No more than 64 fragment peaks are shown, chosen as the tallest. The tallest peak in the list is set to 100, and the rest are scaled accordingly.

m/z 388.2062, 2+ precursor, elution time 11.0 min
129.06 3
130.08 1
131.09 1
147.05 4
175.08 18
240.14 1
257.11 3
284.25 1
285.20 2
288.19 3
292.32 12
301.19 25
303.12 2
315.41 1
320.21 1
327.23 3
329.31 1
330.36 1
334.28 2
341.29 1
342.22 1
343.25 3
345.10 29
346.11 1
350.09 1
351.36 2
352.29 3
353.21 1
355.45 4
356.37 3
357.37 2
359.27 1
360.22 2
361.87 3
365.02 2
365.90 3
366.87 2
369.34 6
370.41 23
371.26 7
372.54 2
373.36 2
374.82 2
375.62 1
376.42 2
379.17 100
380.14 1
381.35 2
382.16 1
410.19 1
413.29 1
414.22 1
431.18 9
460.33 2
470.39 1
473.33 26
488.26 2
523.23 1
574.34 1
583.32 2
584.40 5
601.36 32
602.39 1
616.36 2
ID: SSQQGIR (confidence 99%)
Mods: none
Molecular formula: C30H54N12O12
Calculated mass: 774.3984 Da
Explained intensity: 65%
Bond coverage: 4 of 6
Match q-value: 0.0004
Protein: Maltose phosphorylase/glycosyl hydrolase/vacuolar acid trehalase (mapA, Q185X8)
Measured neutral mass: 774.398 Da
Order taken from the database: I6-R7
Annotation: 288.19 y2, 473.33 y4, 601.36 y5, 301.19 y5^2, 303.12 b3, 431.18 b4, 488.26 b5, 327.23 y3-H2O, 285.20 b3-H2O, 147.05 a2, 175.08 b2 or y1, 345.10 y3 or y6^2, 379.17 p-H2O^2, 602.39 y5 iso1

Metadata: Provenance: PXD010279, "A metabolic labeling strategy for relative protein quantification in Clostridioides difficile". Organism of origin: Clostridioides difficile 630. The peptides result from digestion with trypsin. The instrument in this experiment was LTQ Orbitrap Velos; ions were fragmented by CID. Low-resolution MS/MS; allow 0.5 m/z on fragment masses.